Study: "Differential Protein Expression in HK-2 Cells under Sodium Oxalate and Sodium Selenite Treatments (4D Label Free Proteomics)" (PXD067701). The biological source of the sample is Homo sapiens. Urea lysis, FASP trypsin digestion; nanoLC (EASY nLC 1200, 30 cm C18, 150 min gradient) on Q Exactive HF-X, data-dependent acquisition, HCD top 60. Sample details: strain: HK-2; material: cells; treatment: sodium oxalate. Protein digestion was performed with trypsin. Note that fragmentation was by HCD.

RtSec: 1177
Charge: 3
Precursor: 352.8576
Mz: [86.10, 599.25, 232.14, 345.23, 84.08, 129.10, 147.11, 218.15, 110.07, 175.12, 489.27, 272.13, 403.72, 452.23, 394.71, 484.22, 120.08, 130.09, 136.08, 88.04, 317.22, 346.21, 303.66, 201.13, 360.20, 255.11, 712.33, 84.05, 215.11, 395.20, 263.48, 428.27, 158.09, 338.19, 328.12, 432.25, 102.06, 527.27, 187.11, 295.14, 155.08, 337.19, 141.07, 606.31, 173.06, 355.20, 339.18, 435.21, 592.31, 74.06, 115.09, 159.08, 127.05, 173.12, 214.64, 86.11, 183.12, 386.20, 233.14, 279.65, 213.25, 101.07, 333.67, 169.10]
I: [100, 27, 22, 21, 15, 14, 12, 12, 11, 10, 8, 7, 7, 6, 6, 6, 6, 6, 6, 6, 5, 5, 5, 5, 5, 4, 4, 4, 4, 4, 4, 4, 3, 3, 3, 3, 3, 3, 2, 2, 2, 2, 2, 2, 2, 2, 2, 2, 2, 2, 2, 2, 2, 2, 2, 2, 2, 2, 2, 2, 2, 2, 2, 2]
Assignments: 86.10 Imm-L/I, 88.04 a1, 158.09 y1-NH3, 175.12 y1, 232.14 y2, 255.11 b2-NH3, 328.12 internal PDD, 345.23 y3, 484.22 b4, 599.25 b5, 712.33 b6
Peptide call: DRPDDLIGR (prob. 99%)
PTMs: none
Monoisotopic mass: 1055.5360 Da
Error: +14.2 ppm
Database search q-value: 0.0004
Protein match: Transcription elongation regulator 1 (TCERG1, O14776)
Protein positions: 557-565
Species: Homo sapiens
Observed mass: 1055.551 Da
Cleavage: one end was not made by the enzyme
Residues the ladder does not order: D1-D4